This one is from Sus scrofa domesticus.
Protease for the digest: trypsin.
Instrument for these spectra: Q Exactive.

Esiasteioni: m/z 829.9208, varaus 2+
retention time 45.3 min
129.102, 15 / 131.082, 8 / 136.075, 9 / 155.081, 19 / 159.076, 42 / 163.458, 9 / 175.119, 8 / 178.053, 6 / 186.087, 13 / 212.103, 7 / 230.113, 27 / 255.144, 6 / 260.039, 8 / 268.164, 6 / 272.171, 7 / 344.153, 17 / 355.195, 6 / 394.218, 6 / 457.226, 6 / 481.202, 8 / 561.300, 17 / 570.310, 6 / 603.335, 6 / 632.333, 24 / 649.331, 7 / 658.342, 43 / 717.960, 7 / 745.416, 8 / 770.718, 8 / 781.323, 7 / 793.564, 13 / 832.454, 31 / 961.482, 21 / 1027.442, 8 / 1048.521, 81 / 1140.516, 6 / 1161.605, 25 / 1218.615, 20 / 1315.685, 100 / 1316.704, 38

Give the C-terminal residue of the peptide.
The residue is arginine (R).

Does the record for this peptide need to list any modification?
The answer is no.

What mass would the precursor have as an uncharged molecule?
Taking the proton mass 1.00728 off the m/z and then multiplying by 2 gives 1657.827 Da.

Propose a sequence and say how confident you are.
{"SAANPGLSESLATSTPR": "99%"}

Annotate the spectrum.
| m/z | ion |
|---|---|
| 1315.685 | y13 |
| 1048.521 | y10 |
| 658.342 | y13 2+ |
| 159.076 | b2 |
| 832.454 | y8 |
| 230.113 | b3 |
| 1161.605 | y11 |
| 632.333 | y6 |
| 961.482 | y9 |
| 1218.615 | y12 |
| 155.081 | internal-PG |
| 344.153 | b4 |
| 561.300 | y5 |
| 186.087 | internal-AN |
| 481.202 | b6-NH3 |
| 131.082 | a2 |
| 745.416 | y7 |
| 175.119 | y1 |
| 272.171 | y2 |
| 649.331 | y13-H2O 2+ |
| 212.103 | b3-H2O |
| 268.164 | internal-PGL |
| 355.195 | internal-PGLS |
| 255.144 | y2-NH3 |

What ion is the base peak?
The annotation at m/z 1315.685 is y13, which stands for the last 13 residues (PGLSESLATSTPR), charge 1+.